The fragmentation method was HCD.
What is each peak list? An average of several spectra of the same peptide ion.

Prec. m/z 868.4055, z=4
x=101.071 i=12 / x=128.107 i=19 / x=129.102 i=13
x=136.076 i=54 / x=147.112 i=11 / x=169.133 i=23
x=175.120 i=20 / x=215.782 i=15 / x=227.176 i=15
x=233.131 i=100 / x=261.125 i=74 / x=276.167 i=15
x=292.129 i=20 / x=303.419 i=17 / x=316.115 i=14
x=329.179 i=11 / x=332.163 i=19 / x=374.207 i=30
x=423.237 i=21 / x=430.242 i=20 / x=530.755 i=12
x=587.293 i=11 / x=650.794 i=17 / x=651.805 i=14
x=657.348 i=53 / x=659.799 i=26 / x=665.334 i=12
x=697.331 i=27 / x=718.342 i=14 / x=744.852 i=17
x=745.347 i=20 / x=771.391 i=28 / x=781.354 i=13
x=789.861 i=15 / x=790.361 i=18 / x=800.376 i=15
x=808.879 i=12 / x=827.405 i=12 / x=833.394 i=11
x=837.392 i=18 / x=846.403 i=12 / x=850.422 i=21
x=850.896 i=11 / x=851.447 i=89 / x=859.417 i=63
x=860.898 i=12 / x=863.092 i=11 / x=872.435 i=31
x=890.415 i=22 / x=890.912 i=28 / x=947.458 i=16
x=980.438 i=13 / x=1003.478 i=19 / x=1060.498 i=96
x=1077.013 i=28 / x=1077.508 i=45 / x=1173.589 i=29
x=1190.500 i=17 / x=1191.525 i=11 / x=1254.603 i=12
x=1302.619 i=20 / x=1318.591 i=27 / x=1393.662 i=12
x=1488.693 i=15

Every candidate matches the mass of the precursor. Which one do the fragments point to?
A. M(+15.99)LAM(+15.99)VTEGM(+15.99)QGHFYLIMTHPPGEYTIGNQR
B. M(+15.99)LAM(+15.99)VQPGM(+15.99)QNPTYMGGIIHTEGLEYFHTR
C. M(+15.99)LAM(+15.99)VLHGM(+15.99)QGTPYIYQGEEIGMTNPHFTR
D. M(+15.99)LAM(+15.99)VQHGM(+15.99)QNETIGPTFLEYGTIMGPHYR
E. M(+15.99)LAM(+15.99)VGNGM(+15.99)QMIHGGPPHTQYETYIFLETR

Option C: M(+15.99)LAM(+15.99)VLHGM(+15.99)QGTPYIYQGEEIGMTNPHFTR. Matched b and y ions by option: 4 for A, 4 for B, 26 for C, 3 for D and 6 for E.

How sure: 99%
Annotation: 233.131 a2, 1060.498 y9, 261.125 b2, 136.076 imm. Y, 657.348 y5, 1077.508 y18++ 13C, 872.435 y7, 374.207 internal PYI, 1173.589 y10, 771.391 y6, 890.912 y15++ 13C, 1077.013 y18++, 1318.591 b12, 659.799 b12++, 890.415 y15++, 423.237 y3, 1302.619 y11, 292.129 internal YQ, 745.347 y13++ 13C, 175.120 y1, 1003.478 y8, 332.163 b3, 837.392 b15-H2O++, 790.361 b14++ 13C, 744.852 y13++, 650.794 b12-H2O++, 1488.693 y13, 789.861 b14++, 800.376 y14-NH3++, 276.167 y2, 718.342 y18+++, 316.115 internal GEE, 651.805 y11++, 781.354 b14-NH3++, 1254.603 b12-CH4SO, 808.879 y14++, 530.755 y9++, 846.403 b15++, 665.334 internal PYIYQ, 101.071 imm. Q, 587.293 y10++, 329.179 y5++